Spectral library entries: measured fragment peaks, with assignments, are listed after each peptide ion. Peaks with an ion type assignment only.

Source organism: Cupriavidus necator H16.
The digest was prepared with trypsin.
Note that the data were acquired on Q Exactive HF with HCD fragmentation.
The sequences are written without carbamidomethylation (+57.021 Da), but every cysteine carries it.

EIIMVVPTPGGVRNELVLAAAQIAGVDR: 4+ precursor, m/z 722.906
199.108 10 PT internal
200.103 11 AQ internal
203.121 6 MV-CO internal
213.160 3 LV internal
215.139 36 a2
217.137 6 IM-CO internal
225.123 6 b2-H2O
231.116 11 MV internal
242.150 3 QI internal
243.134 38 b2
245.132 12 IM internal
256.166 4 LAA internal
271.140 6 AAQ internal
273.120 4 y2-NH3
290.145 6 y2
298.176 3 VPT internal
313.187 4 AQI internal
330.185 5 MVV internal
338.207 16 b3-H2O
342.177 3 AAAQ internal
342.202 5 ELV internal
344.200 16 IMV internal
356.218 29 b3
370.706 8 y7-H2O++
389.214 4 y3
443.269 5 IMVV internal
446.235 58 y4
469.248 14 b4-H2O
487.258 22 b4
517.273 100 y5
558.331 6 a5
568.315 14 b5-H2O
586.327 28 b5
630.357 56 y6
667.385 8 b6-H2O
685.396 17 b6
732.406 4 b14++
740.404 3 y7-H2O
741.388 10 y7-NH3
758.415 46 y7
829.453 38 y8
853.472 7 b16++
883.460 4 y9-NH3
900.486 28 y9
903.003 8 b17++
971.526 21 y10
1003.561 33 y20++
1054.082 6 y21++
1084.611 10 y11
1102.611 36 y22++
Probability correct: 99%

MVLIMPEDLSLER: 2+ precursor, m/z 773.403
173.129 6 LS-CO internal
175.119 12 y1
183.113 2 LS-H2O internal
185.165 2 VL-CO internal
199.181 13 LI-CO internal
201.124 9 LS internal
203.122 28 a2
213.160 5 VL internal
215.139 3 LE-CO internal
227.103 2 PE internal
227.175 12 LI internal
229.118 3 DL internal
231.116 46 b2
243.134 2 LE internal
245.132 3 IM internal
326.244 5 VLI internal
344.200 52 b3
358.216 3 LIM internal
429.290 8 a4
457.285 14 b4
479.746 9 y8++
504.277 2 y4
545.267 6 y9++
617.361 12 y5
732.392 6 y6
861.431 3 y7
941.450 3 y8-NH3
958.485 100 y8
1042.534 3 b9
1089.525 51 y9
1202.609 21 y10
1315.693 11 y11
Probability correct: 99%

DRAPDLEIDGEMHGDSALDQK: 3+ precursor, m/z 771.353
229.118 7 DL internal
241.111 2 MH-CO internal
243.133 2 LE internal
244.092 4 DQ internal
255.109 8 b2-NH3
257.161 32 y2-H2O
258.145 69 y2-NH3
269.106 4 MH internal
272.136 8 b2
275.172 57 y2
286.139 2 IDG internal
302.097 4 DGE internal
343.171 5 b3
373.171 4 y3-NH3
390.199 16 y3
399.194 3 b7++
485.733 28 y9++
503.281 6 y4
513.249 2 b9++
551.254 12 y10++
555.252 27 b5
574.316 5 y5
606.277 3 b11++
644.285 27 y12++
661.352 14 y6
668.337 14 b6
701.796 5 y13++
733.011 15 y20+++
740.330 17 b13++
758.344 6 y14++
765.351 17 precursor-H2O+++
765.682 28 precursor-NH3+++
768.842 8 b14++
776.377 7 y7
797.380 41 b7
816.375 2 y8-NH3
826.355 21 b15++
833.401 55 y8
860.864 9 b16-H2O++
869.870 17 b16++
879.398 5 y16++
879.898 6 y16++ M+1
896.383 22 b17-H2O++
905.389 26 b17++
910.463 17 b8
953.426 5 y9-NH3
961.932 32 b18++
970.459 33 y9
985.435 5 y18++
1010.440 10 b19-H2O++
1019.445 100 b19++
1025.491 50 b9
1074.465 4 b20-H2O++
1082.511 9 b10
1083.481 13 b20++
1083.975 20 b20++ M+1
1101.499 8 y10
1211.556 46 b11
1314.604 10 a12
1342.597 48 b12
1402.589 6 y13
1479.646 5 b13
Probability correct: 99%

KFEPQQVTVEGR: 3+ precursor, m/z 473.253
101.071 20 imm(Q)
101.108 1 a1
102.055 2 imm(E)
112.087 1 imm(R-NH3)
120.081 3 imm(F)
158.092 3 y1-NH3
173.129 13 VT-CO internal
175.119 8 y1
183.113 5 VT-H2O internal
201.124 8 VT internal
215.114 3 y2-NH3
226.119 17 PQ internal
229.118 1 VE internal
230.629 2 y4++
232.140 22 y2
257.125 2 QQ internal
276.171 5 b2
281.153 2 y5++
315.666 12 b5++
330.167 2 TVE internal
343.172 2 y3-H2O
344.156 3 y3-NH3
354.177 11 PQQ internal
361.183 25 y3
379.695 5 b6++
385.712 4 y7-H2O++
387.204 8 b3-H2O
405.213 28 b3
443.226 1 y4-NH3
453.246 3 PQQV internal
460.252 29 y4
479.754 2 b8++
480.254 2 b8++ M+1
498.763 2 y9-NH3++
502.267 3 b4
507.273 2 y9++
543.289 2 y5-H2O
561.300 100 y5
612.314 2 b5-H2O
613.303 2 b5-NH3
630.325 24 b5
642.358 2 y6-H2O
660.368 28 y6
740.373 2 b6-H2O
741.357 6 b6-NH3
758.384 22 b6
770.415 2 y7-H2O
771.401 4 y7-NH3
788.426 10 y7
857.452 4 b7
940.489 2 b8-H2O
Probability correct: 99%

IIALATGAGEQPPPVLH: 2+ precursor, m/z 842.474
156.077 10 y1
157.134 4 IA-CO internal
173.092 2 AT internal
185.128 7 IA internal
197.129 2 PV internal
199.181 19 a2
227.175 23 b2
256.165 7 ALA internal
268.165 1 LAT-H2O internal
269.161 5 y2
286.176 2 LAT internal
294.181 1 PPV internal
298.213 44 b3
301.150 1 ATGA internal
315.129 2 GEQ internal
357.213 3 ALAT internal
369.250 17 IALA internal
383.301 6 a4
391.234 7 PPPV internal
407.265 3 PPVL internal
411.296 7 b4
454.338 2 a5
465.282 7 y4
482.334 5 b5
504.318 14 PPPVL internal
562.335 19 y5
565.370 3 b6-H2O
583.380 2 b6
622.393 3 b7-H2O
640.402 2 b7
659.388 100 y6
693.428 3 b8-H2O
711.440 2 b8
720.388 1 y15-H2O++
768.463 2 b9
770.421 9 y7-NH3
787.445 3 y7
897.510 2 b10
916.486 2 y8
956.489 1 y9-NH3
973.511 17 y9
1007.551 3 b11-H2O
1025.563 2 b11
1044.546 7 y10
1101.570 18 y11
1184.606 2 y12-H2O
1202.618 23 y12
1255.648 3 y13-H2O
1273.655 15 y13
1386.743 4 y14
1457.774 5 y15
Probability correct: 99%